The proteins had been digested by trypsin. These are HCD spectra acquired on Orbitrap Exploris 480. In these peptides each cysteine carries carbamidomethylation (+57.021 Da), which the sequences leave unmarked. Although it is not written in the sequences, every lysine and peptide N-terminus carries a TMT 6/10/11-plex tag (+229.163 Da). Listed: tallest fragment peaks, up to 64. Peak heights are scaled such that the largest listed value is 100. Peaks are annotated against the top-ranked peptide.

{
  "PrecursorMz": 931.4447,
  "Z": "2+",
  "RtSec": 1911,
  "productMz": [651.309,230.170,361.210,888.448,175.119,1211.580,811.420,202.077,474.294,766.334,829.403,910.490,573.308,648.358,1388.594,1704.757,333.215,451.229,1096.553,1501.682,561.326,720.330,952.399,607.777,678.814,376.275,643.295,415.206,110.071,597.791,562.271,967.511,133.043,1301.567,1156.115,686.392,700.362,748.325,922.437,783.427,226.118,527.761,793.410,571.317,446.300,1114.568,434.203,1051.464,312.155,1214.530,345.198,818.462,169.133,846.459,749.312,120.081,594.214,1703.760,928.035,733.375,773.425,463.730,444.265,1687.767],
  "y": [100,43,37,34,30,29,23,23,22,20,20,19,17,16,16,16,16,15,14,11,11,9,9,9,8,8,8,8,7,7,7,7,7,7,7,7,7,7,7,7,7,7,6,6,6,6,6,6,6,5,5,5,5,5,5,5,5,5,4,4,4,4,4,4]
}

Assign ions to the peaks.
175.119  y(1)
451.229  y(3)
651.309  y(5)
766.334  y(6)
952.399  y(8)
1051.464  y(9)
1214.530  y(10)
1301.567  y(11)
1388.594  y(12)
1501.682  y(13)
361.210  b(1)
474.294  b(2)
561.326  b(3)
648.358  b(4)
811.420  b(5)
910.490  b(6)
967.511  b(7)
1096.553  b(8)
1211.580  b(9)
1687.767  b(13)
434.203  y(3)-17
748.325  y(6)-18
749.312  y(6)-17
793.410  b(5)-18
333.215  a(1)
446.300  a(2)
783.427  a(5)
922.437  precursor-18^2
120.081  imm(F)
230.170  whole tag

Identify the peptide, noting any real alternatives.
MISSYVGEN[+0.9840]AEFER (prob. 0.99)

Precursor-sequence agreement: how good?
We calculate m/z 931.4456, so the error is -1.0 ppm.

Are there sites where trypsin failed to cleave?
Missed sites: 0.

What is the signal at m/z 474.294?
It is b(2) at m/z 474.294: the first 2 residues (MI), charge 1+.

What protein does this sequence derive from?
CoA transferase subunit A (EG352_22160, A0AAD0Z3E5, Chryseobacterium indologenes), residues 74 to 87 (other genes whose proteins hold it: 4).